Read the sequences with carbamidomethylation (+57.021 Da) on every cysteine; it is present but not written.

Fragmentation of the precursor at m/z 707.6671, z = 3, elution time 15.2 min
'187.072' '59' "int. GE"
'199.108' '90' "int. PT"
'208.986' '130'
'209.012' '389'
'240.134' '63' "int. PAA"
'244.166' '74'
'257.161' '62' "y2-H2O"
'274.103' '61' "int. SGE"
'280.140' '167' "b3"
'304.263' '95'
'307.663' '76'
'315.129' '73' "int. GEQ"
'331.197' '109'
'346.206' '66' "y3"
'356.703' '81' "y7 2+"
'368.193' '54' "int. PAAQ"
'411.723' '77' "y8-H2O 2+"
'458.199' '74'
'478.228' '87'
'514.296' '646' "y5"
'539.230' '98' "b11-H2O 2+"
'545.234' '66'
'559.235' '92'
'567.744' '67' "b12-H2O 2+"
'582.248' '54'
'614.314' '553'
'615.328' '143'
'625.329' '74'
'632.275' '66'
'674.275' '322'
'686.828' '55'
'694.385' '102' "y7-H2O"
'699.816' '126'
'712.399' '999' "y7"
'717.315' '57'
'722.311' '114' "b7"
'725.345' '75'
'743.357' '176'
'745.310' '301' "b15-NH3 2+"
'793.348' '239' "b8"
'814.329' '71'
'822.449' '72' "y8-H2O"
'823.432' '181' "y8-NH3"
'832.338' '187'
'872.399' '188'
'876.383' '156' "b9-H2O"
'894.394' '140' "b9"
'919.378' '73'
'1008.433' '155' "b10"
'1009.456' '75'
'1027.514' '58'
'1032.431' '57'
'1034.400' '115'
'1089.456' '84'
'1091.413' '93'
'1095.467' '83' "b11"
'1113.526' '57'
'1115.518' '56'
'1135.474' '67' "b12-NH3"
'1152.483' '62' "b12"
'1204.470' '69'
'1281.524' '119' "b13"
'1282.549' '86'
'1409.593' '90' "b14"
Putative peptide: AAHPESEATNSGEQPTPAAQK
How sure: 99%
Theoretical neutral mass: 2119.9770 Da | Matched intensity: 52% | Cleavages seen: 11 of 20 | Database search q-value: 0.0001 | Order taken from the database: A1-H3, P4-E7, P15-T16, P17-A18, A19-K21
Another precursor seems to contribute: RGEDSEASSDGCEEPADSPK [z=3] - 244.166 -> y2, 331.197 -> y3, 458.199 -> b4, 545.234 -> b5, 614.314 -> y6, 674.275 -> b6, 743.357 -> y7, 832.338 -> b8, 872.399 -> y8, 919.378 -> b9, 1032.431 -> y9, 1034.400 -> b10, 1089.456 -> y10, 1204.470 -> y11

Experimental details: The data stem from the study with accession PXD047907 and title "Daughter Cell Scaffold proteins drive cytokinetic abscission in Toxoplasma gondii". Source organism: Toxoplasma gondii GT1. Sample details: material: tachyzoites. The proteins underwent trypsin digestion. The mass spectrometer was Q Exactive.